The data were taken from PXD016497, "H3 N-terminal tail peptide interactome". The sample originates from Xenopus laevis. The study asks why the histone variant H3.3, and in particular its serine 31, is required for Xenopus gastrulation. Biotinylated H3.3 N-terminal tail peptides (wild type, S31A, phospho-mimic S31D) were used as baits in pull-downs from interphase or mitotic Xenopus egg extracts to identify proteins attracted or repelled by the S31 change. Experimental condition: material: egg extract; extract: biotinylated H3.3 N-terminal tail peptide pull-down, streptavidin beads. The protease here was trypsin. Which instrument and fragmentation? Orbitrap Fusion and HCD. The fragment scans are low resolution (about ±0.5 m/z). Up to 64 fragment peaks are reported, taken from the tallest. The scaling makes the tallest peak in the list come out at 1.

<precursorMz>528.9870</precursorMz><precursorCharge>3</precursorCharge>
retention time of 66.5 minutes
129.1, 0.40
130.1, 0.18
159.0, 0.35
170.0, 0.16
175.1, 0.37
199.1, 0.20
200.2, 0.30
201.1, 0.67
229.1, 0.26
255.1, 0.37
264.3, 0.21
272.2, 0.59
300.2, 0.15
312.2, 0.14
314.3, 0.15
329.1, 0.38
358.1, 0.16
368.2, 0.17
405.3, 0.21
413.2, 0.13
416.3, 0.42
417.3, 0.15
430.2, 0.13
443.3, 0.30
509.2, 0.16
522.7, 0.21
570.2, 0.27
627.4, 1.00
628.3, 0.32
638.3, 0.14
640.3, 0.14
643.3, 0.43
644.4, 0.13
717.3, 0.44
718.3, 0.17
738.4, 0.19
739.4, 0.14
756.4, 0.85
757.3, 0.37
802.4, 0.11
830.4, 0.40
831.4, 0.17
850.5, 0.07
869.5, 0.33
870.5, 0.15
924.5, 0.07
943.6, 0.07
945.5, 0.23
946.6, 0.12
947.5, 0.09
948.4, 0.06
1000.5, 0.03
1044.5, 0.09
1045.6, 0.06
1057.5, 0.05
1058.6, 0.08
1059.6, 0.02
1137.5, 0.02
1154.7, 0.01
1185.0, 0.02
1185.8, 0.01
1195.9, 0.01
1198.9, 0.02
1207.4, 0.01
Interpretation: DILAKPPPLLPTPGR
Conf.: 0.95
Modified residues: none | Elemental formula: C74H125N19O19 | Precursor mass error: -0.5 ppm | Intensity explained: 28% | Bonds covered: 9 of 14 | Stretches of unproven order: D1-I2, L3-K5, P8-L9, P13-G14
Peak assignments:
ion	m/z
a2	201.1
y3	329.1
y1	175.1
b2	229.1
b9	945.5
y10²⁺	522.7
y5²⁺	264.3
b7²⁺ or y7-H2O²⁺	368.2
y5-H2O	509.2
y3-NH3	312.2
y6	640.3
b6	638.3
b4 or y4-NH3	413.2
y4	430.2
b9 isotope	946.6
y10	1044.5
b10	1058.6
y8	850.5
y10 isotope	1045.6
b10 isotope	1059.6
b11-H2O	1137.5